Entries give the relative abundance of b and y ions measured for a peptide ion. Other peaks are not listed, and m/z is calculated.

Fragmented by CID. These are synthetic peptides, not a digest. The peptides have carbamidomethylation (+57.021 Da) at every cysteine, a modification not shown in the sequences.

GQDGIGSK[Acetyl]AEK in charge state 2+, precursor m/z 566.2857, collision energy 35
186.087 5 b2
276.155 2 y2
301.114 7 b3
347.193 5 y3
358.136 2 b4
471.220 26 b5
473.746 3 y9++
493.233 2 b10++
517.298 5 y4
528.241 4 b6
604.330 12 y5
615.273 2 b7
661.352 100 y6
774.436 8 y7
785.379 3 b8
831.457 20 y8
856.416 3 b9
946.484 37 y9
985.458 9 b10

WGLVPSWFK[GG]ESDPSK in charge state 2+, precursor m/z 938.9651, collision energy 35
331.198 10 y3
357.192 25 b3
446.225 2 y4
456.261 16 b4
533.257 4 y5
553.313 1 b5
619.296 2 y9++
640.345 2 b6
662.299 4 y6
672.840 1 b10++
711.338 38 y11++
716.356 2 b11++
760.873 8 y12++
773.870 3 b12++
822.396 1 b13++
826.425 7 b7
845.925 5 y14++
865.912 6 b14++
904.437 9 y7
973.493 2 b8
1051.505 8 y8
1215.631 3 b9
1237.585 4 y9
1324.617 3 y10
1344.674 3 b10
1421.670 100 y11
1431.706 1 b11
1520.738 3 y12
1546.733 10 b12

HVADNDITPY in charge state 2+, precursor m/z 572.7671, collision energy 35
279.134 77 y2
326.638 2 b6++
380.182 17 y3
482.230 1 b9++
765.353 18 b7
866.400 100 b8